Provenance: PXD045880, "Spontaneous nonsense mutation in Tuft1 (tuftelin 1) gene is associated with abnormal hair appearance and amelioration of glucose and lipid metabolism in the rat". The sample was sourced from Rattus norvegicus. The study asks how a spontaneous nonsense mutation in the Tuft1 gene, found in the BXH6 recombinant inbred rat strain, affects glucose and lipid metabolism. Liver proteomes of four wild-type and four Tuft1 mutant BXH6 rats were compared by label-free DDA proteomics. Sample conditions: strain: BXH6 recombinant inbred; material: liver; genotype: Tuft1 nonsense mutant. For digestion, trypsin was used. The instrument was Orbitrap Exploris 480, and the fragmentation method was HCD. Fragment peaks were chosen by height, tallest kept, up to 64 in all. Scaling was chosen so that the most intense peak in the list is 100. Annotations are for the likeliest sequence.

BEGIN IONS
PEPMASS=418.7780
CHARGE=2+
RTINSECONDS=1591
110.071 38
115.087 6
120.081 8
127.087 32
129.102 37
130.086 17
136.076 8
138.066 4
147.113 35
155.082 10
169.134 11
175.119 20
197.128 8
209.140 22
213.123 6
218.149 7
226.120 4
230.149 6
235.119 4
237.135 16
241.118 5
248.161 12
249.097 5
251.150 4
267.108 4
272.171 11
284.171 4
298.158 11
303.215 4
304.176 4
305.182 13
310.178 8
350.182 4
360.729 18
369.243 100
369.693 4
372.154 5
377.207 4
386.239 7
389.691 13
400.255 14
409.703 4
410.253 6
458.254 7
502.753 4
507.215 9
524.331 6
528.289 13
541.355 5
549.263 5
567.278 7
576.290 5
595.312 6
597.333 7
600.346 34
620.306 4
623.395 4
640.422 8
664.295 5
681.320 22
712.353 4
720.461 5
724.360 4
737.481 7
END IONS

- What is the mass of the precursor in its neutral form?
  Take the m/z, subtract 1.00728, multiply what remains by 2, and you get 835.541 Da.

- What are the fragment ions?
  - 369.243: y6²⁺
- 175.119: y1
- 360.729: y6-NH3²⁺
- 272.171: y2
- 169.134: a2
- 640.422: y5
- 197.128: b2
- 737.481: y6
- 524.331: y4-NH3
- 541.355: y4
- 623.395: y5-NH3

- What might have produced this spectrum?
  VPVIRPR
ID confidence: 0.95
Also possible: none found

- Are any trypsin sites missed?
  No.